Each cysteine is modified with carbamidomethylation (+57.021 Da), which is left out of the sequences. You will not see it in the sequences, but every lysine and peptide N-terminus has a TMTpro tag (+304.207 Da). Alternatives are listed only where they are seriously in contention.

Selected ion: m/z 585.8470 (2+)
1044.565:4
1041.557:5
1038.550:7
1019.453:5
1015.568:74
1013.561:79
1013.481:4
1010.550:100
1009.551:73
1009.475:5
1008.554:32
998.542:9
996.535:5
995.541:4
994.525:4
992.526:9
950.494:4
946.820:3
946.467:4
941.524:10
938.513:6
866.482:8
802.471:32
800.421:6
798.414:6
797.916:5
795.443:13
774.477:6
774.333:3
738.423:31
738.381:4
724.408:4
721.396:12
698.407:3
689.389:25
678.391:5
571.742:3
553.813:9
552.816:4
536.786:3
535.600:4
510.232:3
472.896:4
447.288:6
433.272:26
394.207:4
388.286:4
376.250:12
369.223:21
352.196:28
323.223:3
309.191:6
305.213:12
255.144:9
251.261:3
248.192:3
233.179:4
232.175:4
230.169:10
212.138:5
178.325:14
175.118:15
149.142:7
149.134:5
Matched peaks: {"175.118": "y1+", "255.144": "y2-NH3+", "305.213": "tag ion", "352.196": "y3-NH3+", "369.223": "y3+", "376.250": "b1+", "447.288": "b2+", "689.389": "b5+", "724.408": "y7+", "774.477": "a6+", "795.443": "y8+", "802.471": "b6+"}
Possible identities: {"AAGGQLPPR": "confident, 98%"}
PTMs: only the fixed ones
Elemental formula: C45[13C]7H88N14[15N]2O14
Error: -4.0 ppm
Share of listed intensity explained: 22%
Bonds covered: 5 of 8
Measured neutral mass: 1169.679 Da
Order taken from the database: G3-Q5

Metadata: Origin (species): Homo sapiens. Cells lysed in SDC/SLS phase-transfer buffer, reduced, alkylated, Lys-C/trypsin digested, TMTpro 18-plex labelled, pooled, high-pH reversed-phase fractionated into 8 fractions; nano-LC C18 50 min gradient, Orbitrap Fusion Lumos DDA HCD MS2. Experimental condition: strain: SK-N-BE(2)C; material: cells; medium: DMEM with 10% fetal bovine serum; mixed conditions: Regorafenib vs DMSO vehicle, DHODH shRNA knockdown vs LacZ control; fraction: fraction 7. The protein sample was treated with trypsin for digestion. MS instrument: Orbitrap Fusion Lumos | fragmentation: HCD.